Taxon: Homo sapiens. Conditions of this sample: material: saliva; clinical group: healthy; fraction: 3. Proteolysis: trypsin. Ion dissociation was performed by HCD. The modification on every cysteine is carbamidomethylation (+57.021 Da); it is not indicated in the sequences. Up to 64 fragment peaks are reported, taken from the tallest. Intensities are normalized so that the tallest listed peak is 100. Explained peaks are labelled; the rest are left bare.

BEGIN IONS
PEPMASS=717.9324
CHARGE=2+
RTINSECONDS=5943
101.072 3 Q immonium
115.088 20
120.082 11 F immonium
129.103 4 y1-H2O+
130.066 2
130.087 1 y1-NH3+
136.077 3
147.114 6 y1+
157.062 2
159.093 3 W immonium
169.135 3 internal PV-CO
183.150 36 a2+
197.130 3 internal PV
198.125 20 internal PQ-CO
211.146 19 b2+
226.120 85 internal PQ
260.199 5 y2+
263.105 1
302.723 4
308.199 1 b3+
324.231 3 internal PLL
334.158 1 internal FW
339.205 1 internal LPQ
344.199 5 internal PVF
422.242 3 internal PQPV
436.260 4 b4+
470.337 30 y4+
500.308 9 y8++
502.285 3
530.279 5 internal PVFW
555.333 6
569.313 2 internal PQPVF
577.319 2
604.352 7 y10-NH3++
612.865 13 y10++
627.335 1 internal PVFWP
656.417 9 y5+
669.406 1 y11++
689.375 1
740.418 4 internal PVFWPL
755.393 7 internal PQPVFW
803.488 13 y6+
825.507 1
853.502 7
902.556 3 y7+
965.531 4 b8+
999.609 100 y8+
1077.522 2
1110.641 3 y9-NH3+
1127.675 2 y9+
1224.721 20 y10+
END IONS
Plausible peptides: {"PLPQPVFWPLLK": 0.99}
PTMs: none
Elemental formula: C74H111N15O14
Monoisotopic mass: 1433.8435 Da
Error: +4.7 ppm
Cleavages seen: 10 of 11
Residues whose order the peaks leave open: P9-L10